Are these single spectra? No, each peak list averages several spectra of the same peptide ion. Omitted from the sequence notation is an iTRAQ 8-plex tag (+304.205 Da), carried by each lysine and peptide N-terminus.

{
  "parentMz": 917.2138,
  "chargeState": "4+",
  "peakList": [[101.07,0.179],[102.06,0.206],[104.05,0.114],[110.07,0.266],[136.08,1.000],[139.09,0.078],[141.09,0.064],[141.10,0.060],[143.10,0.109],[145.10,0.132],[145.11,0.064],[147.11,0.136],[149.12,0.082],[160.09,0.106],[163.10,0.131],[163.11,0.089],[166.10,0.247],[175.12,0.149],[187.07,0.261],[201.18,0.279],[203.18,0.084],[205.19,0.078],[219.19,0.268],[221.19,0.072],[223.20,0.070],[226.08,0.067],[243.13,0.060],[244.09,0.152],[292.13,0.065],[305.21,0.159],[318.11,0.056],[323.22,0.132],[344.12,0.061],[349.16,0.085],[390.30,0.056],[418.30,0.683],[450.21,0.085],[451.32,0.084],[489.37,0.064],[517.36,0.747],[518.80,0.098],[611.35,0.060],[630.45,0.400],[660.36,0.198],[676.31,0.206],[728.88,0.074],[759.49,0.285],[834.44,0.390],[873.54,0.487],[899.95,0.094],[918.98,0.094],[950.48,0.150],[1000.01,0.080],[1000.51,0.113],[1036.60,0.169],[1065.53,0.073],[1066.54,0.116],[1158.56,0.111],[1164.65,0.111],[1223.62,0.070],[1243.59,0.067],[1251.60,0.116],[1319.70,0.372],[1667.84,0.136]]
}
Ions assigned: Imm-Q 101.07; Imm-E 102.06; Imm-M 104.05; Imm-H 110.07; Imm-Y 136.08; y3 2+ 160.09; y1 175.12; int GE 187.07; int EN-H2O 226.08; int IE 243.13; int EN 244.09; int YQ 292.13; whole tag 305.21; int GEM 318.11; int PNH 349.16; a1 390.30; b1 418.30; y4 450.21; a2 489.37; b2 517.36; b3 630.45; y9 2+ 660.36; y6 676.31; y10 2+ 728.88; b4 759.49; y12 2+ 834.44; b5 873.54; y13 2+ 899.95; y14 2+ 950.48; y15 2+ 1000.01; y15 2+ M+1 1000.51; b6 1036.60; y16 2+ 1065.53; y18 2+ 1158.56; b7 1164.65; y20 2+ 1251.60; y9 1319.70; b12 1667.84
Top hit: LVIENYQGEGEMVTMPNHPNKPEMGSR - confident
PTMs: only the fixed ones
Chemical formula: C143[13C]14H253N43[15N]2O49S3
Share of listed intensity explained: 74%
Bonds covered: 19 of 26
Residues the ladder does not order: G8-E9, G10-E11, P16-N17, P19-K21, P22-E23, G25-S26

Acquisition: Sample: Escherichia coli. Which fragmentation method? HCD.